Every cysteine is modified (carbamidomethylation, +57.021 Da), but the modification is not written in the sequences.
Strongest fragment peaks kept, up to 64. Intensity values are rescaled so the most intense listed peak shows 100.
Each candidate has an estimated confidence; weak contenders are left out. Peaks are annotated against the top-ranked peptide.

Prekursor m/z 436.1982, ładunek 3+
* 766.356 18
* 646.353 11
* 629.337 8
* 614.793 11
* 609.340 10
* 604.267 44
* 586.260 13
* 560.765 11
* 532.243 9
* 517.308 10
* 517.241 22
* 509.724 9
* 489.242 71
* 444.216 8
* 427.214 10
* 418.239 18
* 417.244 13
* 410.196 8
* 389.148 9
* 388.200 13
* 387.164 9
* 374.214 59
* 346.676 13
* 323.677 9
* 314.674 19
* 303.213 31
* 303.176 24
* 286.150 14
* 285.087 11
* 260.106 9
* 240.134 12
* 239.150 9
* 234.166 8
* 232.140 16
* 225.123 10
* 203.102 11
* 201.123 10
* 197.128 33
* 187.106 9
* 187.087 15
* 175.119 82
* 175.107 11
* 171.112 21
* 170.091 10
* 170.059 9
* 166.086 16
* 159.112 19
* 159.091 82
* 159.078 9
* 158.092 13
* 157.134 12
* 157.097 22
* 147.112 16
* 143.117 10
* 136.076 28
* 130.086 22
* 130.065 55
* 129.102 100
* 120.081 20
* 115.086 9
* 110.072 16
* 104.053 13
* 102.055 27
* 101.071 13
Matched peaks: 101.071 imm. Q, 102.055 imm. E, 104.053 imm. M, 120.081 b2-H2O++, 158.092 y1-NH3, 159.091 imm. W, 175.119 y1, 239.150 b2-H2O, 240.134 b2-NH3, 286.150 y2-NH3, 303.176 y2, 374.214 y3, 387.164 y6-NH3++, 388.200 b3, 389.148 internal QME, 489.242 y4, 517.241 b4, 586.260 y5-H2O, 604.267 y5
Peptide call: KQMEWDDAQR
Assignment confidence: confident
Molecular formula: C54H83N17O19S; Theoretical neutral mass: 1305.5772 Da; Bonds covered: 7 of 9; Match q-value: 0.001; Protein: Sucrose-phosphate synthase (AXG93_1335s1210, A0A176W6G9); Taxon: Marchantia polymorpha; Order taken from the database: K1-M3

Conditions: Taxonomy: Marchantia polymorpha. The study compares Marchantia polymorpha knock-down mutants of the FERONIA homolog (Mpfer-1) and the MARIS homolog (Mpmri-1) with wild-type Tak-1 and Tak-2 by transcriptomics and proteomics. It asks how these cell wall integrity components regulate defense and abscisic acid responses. Sample conditions: run type: fraction series; material: thallus with rhizoids; pooled conditions: Tak-1, Tak-2, Mpfer-1, Mpmri-1; extract: strong cation exchange fractionation; fraction: SCX fraction 8. Digestion of the proteins employed trypsin. Peptides were fragmented with HCD and the spectra were recorded on Q Exactive Plus.